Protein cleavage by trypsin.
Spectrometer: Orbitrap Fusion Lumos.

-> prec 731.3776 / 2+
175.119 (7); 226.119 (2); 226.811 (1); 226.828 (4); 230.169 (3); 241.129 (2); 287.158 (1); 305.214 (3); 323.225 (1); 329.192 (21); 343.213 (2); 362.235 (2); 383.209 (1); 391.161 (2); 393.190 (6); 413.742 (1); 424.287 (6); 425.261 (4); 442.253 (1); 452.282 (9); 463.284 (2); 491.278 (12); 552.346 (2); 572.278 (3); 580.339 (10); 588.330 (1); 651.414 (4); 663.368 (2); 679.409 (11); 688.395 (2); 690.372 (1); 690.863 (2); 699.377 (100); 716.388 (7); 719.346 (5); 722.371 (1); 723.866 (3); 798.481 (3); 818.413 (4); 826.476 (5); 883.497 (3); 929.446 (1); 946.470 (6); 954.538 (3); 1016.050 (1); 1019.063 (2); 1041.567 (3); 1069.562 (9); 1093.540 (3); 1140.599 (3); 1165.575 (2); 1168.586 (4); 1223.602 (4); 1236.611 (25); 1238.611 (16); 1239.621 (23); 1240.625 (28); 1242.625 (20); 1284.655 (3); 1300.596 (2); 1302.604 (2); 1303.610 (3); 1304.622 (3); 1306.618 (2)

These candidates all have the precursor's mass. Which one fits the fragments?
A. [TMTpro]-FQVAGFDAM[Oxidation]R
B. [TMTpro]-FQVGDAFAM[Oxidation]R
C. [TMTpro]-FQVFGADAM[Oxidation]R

Answer: C
Matching b and y ions: 8 for A, 7 for B and 10 for C.

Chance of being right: 0.99
Marked peaks: 175.119 -> y1, 305.214 -> cleaved tag, 329.192 -> y3-64, 393.190 -> y3, 424.287 -> a1, 452.282 -> b1, 552.346 -> a2, 572.278 -> y6-64, 580.339 -> b2, 651.414 -> a3, 679.409 -> b3, 699.377 -> prec-64^2+, 719.346 -> y7-64, 722.371 -> prec-18^2+, 798.481 -> a4, 818.413 -> y8-64, 826.476 -> b4, 883.497 -> b5, 946.470 -> y9-64, 954.538 -> b6, 1041.567 -> a7, 1069.562 -> b7, 1140.599 -> b8